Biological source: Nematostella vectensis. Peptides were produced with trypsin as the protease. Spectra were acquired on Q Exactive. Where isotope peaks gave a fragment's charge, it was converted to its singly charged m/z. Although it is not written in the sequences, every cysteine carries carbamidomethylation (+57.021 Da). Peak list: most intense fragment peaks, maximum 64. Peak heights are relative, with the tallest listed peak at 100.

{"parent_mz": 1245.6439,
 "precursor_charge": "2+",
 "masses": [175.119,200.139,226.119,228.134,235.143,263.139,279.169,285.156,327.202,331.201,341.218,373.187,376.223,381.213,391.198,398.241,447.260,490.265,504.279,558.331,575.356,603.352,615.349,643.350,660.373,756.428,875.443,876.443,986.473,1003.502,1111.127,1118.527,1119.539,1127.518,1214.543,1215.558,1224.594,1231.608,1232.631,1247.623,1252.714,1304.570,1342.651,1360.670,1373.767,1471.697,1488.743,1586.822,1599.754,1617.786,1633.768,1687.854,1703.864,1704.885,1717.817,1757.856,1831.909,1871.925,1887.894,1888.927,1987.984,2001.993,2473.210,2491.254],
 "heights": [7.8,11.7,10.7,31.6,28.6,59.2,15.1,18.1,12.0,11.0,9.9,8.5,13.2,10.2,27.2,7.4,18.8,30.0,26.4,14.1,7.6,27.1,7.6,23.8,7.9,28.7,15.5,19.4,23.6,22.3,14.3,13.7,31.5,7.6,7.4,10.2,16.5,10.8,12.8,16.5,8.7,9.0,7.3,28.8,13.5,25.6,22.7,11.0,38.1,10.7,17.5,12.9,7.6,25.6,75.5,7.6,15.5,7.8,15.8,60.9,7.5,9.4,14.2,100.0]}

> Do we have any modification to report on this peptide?
No, none.

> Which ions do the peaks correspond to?
200.139 → int(LN-CO)
226.119 → int(GPA)
228.134 → int(LN)
235.143 → a2
263.139 → b2
279.169 → y2
285.156 → int(NLG)
341.218 → int(LNL)
373.187 → int(GPAF)
376.223 → b3
391.198 → int(YLN)
398.241 → int(LNLG)
447.260 → y4
490.265 → b4
504.279 → y5
575.356 → a5
603.352 → b5
643.350 → b6-NH3
660.373 → b6
756.428 → b7-NH3
875.443 → y8
986.473 → y9-NH3
1003.502 → y9
1118.527 → y10
1231.608 → y11
1342.651 → y12-H2O
1360.670 → y12
1471.697 → y13-NH3
1599.754 → y14-NH3
1717.817 → y15

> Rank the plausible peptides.
1. VYLNLGLTQQELDQHFSGPAFL - highly likely

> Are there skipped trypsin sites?
There are none.